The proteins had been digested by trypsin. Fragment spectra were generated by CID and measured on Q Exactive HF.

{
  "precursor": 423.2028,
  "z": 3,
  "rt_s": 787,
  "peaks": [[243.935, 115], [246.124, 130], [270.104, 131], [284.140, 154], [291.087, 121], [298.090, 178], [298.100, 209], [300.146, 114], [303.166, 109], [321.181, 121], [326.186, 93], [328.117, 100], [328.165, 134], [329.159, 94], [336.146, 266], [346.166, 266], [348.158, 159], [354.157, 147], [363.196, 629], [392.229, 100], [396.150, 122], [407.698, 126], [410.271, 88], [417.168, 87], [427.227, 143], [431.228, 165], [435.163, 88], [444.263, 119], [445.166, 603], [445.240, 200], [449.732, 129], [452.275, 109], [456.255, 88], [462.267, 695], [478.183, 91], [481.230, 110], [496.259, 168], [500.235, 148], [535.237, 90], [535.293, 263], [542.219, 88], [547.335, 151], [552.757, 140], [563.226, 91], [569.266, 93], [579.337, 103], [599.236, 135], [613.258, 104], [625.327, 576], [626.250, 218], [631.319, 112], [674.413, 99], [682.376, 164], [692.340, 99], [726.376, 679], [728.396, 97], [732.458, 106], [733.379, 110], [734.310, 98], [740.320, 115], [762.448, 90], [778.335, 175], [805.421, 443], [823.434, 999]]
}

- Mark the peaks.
  363.20 y_3, 462.27 y_4, 625.33 y_5, 726.38 y_6, 823.43 y_7, 445.17 b_3, 542.22 b_4, 346.17 y_3-NH3, 444.26 y_4-H2O, 445.24 y_4-NH3, 805.42 y_7-H2O, 417.17 a_3

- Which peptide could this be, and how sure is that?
    FC(cam)HPTYVTSR - 0.99

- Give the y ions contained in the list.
  y3, y4, y5, y6 and y7.

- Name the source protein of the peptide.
  Keratin-associated protein (Krtap13-22, Q9D6S9), residues 145 to 154.

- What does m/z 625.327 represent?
  Peak at m/z 625.327, assigned y_5: the last 5 residues (YVTSR), charge 1+.